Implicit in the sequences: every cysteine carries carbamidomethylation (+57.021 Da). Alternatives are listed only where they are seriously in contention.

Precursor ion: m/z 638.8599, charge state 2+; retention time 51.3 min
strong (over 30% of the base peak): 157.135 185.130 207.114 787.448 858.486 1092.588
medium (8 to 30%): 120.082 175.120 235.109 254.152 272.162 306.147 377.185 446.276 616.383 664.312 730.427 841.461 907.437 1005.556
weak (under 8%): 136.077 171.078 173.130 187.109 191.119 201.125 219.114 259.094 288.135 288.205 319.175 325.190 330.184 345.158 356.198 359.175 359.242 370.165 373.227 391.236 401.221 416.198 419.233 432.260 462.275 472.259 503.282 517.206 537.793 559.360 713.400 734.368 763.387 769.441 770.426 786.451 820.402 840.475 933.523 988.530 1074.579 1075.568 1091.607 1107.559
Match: AISFAGNGLSALR
Est. probability: 99%
Not ruled out: n/a
PTMs: none; Molecular formula: C56H93N17O17; Backbone bonds with an ion: 11 of 12; Species: Homo sapiens; Neutral mass: 1275.705 Da; Residues whose order the peaks leave open: A1-I2
Peak annotations:
immonium F 120.082
a2 157.135
int(IS-CO) 173.130
y1 175.120
b2 185.130
int(FA-CO) 191.119
int(IS) 201.125
int(SF-CO) 207.114
int(FA) 219.114
int(SF) 235.109
b3-H2O 254.152
b3 272.162
int(SFA-H2O) 288.135
y2 288.205
int(SFA) 306.147
y3 359.242
a4 391.236
b4-H2O 401.221
b4 419.233
y4 446.276
b5-H2O 472.259
y10++ 503.282
y11-H2O++ 537.793
y5 559.360
y6 616.383
y7-NH3 713.400
y7 730.427
y8-H2O 769.441
y8-NH3 770.426
y8 787.448
y9-H2O 840.475
y9-NH3 841.461
y9 858.486
y10-NH3 988.530
y10 1005.556
y11-H2O 1074.579
y11-NH3 1075.568
y11 1092.588

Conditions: Material from Homo sapiens was analysed. The fragments were produced by HCD.